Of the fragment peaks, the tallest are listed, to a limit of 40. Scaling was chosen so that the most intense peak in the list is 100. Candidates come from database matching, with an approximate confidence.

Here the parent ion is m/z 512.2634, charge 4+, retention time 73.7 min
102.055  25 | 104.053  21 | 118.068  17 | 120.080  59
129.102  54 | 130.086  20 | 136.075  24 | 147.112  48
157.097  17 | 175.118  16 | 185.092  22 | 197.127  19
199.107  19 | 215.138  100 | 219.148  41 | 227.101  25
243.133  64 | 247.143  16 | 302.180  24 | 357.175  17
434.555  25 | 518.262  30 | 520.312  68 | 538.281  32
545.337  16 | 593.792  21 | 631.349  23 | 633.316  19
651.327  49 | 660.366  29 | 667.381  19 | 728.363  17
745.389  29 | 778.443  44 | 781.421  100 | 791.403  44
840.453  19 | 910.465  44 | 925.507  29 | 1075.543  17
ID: KIM(ox)EINPENGIMDELRK
Confidence in the match: 0.99
Calculated mass: 2045.0285 Da | Error: -2.0 ppm | Matched intensity: 42% | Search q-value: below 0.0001 | Observed mass: 2045.024 Da | Residues the ladder does not order: K1-E4, P7-E8, N9-I11, E14-R16
Assignments: 102.055 -> imm. E, 104.053 -> imm. M, 129.102 -> y1-H2O, 130.086 -> y1-NH3, 147.112 -> y1, 357.175 -> int EIN, 434.555 -> y11(3+), 518.262 -> b4, 538.281 -> y9(2+), 545.337 -> y4, 593.792 -> y10-H2O(2+), 631.349 -> b5, 651.327 -> y11(2+), 660.366 -> y5, 728.363 -> b6-NH3, 745.389 -> b6, 778.443 -> b7-CH4SO, 791.403 -> y6, 1075.543 -> y9

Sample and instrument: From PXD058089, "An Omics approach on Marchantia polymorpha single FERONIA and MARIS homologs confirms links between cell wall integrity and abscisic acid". Species sampled: Marchantia polymorpha. Experimental condition: run type: fraction series; material: thallus with rhizoids; pooled conditions: Tak-1, Tak-2, Mpfer-1, Mpmri-1; extract: strong cation exchange fractionation; fraction: SCX fraction 8. Proteolysis was carried out with trypsin. Acquired on Q Exactive Plus with HCD.